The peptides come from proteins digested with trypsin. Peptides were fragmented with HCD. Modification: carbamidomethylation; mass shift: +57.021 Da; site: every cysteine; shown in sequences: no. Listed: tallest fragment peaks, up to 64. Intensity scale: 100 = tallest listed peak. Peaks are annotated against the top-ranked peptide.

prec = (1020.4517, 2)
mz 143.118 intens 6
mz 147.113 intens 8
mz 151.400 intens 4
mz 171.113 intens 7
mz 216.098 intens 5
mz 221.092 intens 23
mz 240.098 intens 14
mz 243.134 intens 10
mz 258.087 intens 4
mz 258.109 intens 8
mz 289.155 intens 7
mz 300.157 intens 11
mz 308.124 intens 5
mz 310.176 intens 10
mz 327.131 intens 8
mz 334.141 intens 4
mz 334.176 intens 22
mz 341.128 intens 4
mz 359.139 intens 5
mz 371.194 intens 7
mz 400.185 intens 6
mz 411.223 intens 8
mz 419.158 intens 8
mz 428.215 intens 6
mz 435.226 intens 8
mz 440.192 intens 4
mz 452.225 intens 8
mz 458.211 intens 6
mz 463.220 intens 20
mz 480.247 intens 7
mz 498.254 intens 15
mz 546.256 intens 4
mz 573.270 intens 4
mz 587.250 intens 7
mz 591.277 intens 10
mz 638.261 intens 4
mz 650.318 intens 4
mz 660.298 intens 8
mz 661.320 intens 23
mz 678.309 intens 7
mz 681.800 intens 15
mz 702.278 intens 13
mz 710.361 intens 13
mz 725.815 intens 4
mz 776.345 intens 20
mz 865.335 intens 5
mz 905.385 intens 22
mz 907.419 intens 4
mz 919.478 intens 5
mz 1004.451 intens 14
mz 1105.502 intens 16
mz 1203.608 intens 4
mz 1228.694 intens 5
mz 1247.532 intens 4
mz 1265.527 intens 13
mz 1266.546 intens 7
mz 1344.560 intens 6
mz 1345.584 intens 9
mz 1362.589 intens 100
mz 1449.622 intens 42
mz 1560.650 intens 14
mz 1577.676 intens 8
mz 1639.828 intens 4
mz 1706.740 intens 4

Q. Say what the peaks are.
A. 143.118 int GL-CO, 147.113 y1, 171.113 int GL, 216.098 int QS, 221.092 b2, 240.098 int EQ-H2O, 243.134 int LE, 258.109 int EQ, 300.157 int GLE, 310.176 y2, 334.176 b3, 341.128 int PCT-H2O, 359.139 int PCT, 371.194 int LEQ, 411.223 y3, 428.215 int GLEQ, 435.226 a4, 463.220 b4, 480.247 y4-H2O, 498.254 y4, 573.270 b5-H2O, 587.250 int PCTVE, 591.277 b5, 650.318 a6, 660.298 b6-H2O, 661.320 y5, 678.309 b6, 681.800 y11++, 702.278 int PCTVED, 776.345 y6, 905.385 y7, 1004.451 y8, 1105.502 y9, 1247.532 b11-NH3, 1265.527 y10, 1362.589 y11, 1449.622 y12, 1560.650 y13-NH3, 1577.676 y13

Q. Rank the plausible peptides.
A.
* YGLEQSPCTVEDYSTYK (confidence 0.99)

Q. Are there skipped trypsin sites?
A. Missed sites: 0.